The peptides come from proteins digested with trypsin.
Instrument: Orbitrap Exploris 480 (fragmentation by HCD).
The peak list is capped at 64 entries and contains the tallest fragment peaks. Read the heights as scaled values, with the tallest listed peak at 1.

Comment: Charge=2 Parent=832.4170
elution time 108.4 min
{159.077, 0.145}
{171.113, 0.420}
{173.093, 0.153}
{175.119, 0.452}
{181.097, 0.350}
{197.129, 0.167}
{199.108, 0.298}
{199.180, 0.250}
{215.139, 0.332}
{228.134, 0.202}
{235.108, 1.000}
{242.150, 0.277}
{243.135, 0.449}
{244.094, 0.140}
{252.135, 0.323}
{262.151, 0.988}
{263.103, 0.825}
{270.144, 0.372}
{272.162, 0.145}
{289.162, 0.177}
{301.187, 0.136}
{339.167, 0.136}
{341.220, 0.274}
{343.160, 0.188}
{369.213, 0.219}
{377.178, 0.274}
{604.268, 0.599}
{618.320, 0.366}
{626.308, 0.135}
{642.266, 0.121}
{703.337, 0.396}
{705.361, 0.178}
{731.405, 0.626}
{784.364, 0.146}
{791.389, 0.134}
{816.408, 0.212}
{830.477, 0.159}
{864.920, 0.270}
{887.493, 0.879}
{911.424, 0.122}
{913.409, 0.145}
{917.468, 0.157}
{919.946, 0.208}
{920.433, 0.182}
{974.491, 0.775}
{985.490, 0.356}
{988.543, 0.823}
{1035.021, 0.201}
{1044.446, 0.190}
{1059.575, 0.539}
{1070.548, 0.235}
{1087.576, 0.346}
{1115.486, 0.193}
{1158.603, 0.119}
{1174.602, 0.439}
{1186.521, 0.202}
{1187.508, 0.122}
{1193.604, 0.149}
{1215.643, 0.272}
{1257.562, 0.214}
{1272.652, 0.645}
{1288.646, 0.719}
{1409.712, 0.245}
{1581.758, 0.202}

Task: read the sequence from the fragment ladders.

Neutral precursor mass: 1662.819 Da, from m/z 832.4170 at charge 2+.

In the y series, reading runs from the C-terminus and begins at water plus a proton (19.018):
y1 175.119: +156.101 = R
y2 262.151: +87.032 = S
y3 377.178: +115.027 = D
y5 618.320: +241.142 = possibly L/I + Q (order not shown)
y6 731.405: +113.085 = L/I
y7 830.477: +99.072 = V
y8 887.493: +57.016 = G
y9 988.543: +101.050 = T
y10 1059.575: +71.032 = A
y11 1174.602: +115.027 = D
y12 1288.646: +114.044 = N
Remaining mass between the last y ion and MH+: 375.18 = unidentified residues

Result: <375.18>NDATGVL<241.142>DSR, incomplete where a mass is shown. Mass does not tell L from I, so L stands for either.

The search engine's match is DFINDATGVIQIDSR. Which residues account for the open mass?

DFI accounts for the 375.18 gap (calc. 375.179).
QI accounts for the 241.142 gap (calc. 241.143).
The peptide's calculated mass is 1662.821 Da.

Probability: 0.99
Peak annotations: y1 at 175.119, a2 at 235.108, y2 at 262.151, b2 at 263.103, int. VIQ at 341.220, int. IND at 343.160, y3 at 377.178, y5 at 618.320, y6 at 731.405, y7 at 830.477, y8 at 887.493, y9 at 988.543, y10 at 1059.575, y11 at 1174.602, y12 at 1288.646
Probably mixed in: ASPTAVLQFGDHGGAIGTLVGEENR [z=3] - b2 at 159.077, y2 at 289.162, y5 at 604.268, y6 at 703.337, y8 at 917.468, y9 at 974.491, y10 at 1087.576, y13 at 1272.652, y14 at 1409.712, y16 at 1581.758